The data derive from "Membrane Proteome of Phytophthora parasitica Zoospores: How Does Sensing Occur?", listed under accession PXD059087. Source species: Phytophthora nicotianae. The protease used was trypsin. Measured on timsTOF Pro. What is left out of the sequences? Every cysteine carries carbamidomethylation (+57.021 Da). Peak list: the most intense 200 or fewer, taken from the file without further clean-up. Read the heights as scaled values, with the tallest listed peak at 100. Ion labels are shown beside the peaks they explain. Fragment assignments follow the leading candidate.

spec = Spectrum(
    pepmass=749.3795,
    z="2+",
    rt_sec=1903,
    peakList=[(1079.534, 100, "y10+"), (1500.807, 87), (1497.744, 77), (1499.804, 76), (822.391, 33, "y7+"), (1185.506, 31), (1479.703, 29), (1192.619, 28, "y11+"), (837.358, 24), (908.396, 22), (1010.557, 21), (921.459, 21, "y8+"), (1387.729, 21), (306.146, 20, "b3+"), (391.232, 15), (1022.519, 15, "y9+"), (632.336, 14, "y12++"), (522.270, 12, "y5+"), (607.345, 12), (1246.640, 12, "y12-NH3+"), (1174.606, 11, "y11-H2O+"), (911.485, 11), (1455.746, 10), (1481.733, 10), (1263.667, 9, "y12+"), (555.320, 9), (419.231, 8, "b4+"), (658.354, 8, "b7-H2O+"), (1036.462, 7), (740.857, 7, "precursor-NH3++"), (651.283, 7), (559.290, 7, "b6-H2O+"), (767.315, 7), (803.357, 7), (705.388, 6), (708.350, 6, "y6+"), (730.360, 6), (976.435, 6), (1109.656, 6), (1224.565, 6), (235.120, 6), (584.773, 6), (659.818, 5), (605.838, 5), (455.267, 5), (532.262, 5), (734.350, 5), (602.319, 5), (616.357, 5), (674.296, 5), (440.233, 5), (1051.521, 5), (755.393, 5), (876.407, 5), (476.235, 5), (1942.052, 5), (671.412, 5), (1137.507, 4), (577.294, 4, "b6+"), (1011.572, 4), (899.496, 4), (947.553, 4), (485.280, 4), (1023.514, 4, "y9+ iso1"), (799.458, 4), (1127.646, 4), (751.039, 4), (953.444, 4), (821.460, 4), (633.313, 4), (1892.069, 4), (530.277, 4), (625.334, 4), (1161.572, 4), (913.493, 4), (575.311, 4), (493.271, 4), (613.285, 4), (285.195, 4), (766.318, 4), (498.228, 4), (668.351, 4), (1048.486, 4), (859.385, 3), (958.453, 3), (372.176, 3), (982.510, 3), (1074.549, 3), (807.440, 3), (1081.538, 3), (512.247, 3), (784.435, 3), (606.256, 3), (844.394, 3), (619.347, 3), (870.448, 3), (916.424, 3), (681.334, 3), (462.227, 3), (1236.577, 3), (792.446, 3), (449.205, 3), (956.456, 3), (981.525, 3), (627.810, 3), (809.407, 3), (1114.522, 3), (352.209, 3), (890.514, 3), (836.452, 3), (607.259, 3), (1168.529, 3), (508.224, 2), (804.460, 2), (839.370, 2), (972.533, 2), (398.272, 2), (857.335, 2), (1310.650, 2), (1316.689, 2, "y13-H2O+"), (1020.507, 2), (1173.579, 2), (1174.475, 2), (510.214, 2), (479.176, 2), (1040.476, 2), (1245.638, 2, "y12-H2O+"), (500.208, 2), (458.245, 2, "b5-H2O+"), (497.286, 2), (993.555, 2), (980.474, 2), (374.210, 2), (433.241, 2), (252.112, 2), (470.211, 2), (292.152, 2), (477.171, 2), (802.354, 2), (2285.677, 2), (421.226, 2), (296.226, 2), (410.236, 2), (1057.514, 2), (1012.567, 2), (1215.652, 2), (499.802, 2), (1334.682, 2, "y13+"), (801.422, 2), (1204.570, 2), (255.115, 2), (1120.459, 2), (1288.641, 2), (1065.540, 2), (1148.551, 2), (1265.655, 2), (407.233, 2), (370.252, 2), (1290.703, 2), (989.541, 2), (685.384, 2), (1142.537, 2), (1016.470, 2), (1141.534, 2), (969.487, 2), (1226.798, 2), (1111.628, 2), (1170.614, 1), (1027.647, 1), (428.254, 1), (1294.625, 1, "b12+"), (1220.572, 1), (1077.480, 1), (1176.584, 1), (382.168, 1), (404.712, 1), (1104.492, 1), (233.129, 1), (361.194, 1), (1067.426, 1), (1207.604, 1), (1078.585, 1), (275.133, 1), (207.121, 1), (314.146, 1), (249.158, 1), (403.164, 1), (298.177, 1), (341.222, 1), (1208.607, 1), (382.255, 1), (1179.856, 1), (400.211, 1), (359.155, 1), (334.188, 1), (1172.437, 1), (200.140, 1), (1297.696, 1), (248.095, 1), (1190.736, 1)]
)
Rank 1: YAAIGTVNWGNFGK
Conf.: firm, 99%
Other candidates: none
Modified residues: none
Chemical formula: C70H100N18O19
Calculated monoisotopic mass: 1496.7412 Da
Order taken from the database: G10-F12, G13-K14